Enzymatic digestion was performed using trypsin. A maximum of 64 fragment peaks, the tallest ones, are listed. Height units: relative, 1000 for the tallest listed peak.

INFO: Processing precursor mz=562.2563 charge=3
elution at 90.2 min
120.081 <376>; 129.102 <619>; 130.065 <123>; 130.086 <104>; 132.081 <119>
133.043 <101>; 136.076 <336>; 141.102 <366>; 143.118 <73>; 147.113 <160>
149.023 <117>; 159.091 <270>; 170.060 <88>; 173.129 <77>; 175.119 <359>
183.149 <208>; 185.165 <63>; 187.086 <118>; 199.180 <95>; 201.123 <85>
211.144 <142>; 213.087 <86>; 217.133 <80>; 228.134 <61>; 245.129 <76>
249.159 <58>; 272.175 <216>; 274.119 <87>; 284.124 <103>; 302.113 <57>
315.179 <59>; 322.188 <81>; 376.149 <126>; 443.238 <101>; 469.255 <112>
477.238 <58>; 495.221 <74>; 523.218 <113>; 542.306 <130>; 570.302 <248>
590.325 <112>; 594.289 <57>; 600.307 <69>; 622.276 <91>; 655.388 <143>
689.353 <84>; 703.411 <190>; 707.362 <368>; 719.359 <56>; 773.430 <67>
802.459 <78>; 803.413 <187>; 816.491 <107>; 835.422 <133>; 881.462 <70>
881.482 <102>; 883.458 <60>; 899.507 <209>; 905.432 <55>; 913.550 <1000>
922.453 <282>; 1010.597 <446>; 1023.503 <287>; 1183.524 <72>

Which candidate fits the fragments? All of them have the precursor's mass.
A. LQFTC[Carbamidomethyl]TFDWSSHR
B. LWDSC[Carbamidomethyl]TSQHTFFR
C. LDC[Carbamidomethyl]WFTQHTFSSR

Option B. The counts of b and y ions that match are 1 for A, 9 for B and 1 for C.

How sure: almost certain
Fragment annotation:
| m/z | ion |
|---|---|
| 120.081 | imm(F) |
| 133.043 | imm(C(cam)) |
| 159.091 | imm(W) |
| 175.119 | y1+ |
| 272.175 | a2+ |
| 322.188 | y2+ |
| 469.255 | y3+ |
| 570.302 | y4+ |
| 689.353 | y5-H2O+ |
| 707.362 | y5+ |
| 835.422 | y6+ |
| 905.432 | y7-NH3+ |
| 922.453 | y7+ |
| 1023.503 | y8+ |
| 1183.524 | y9+ |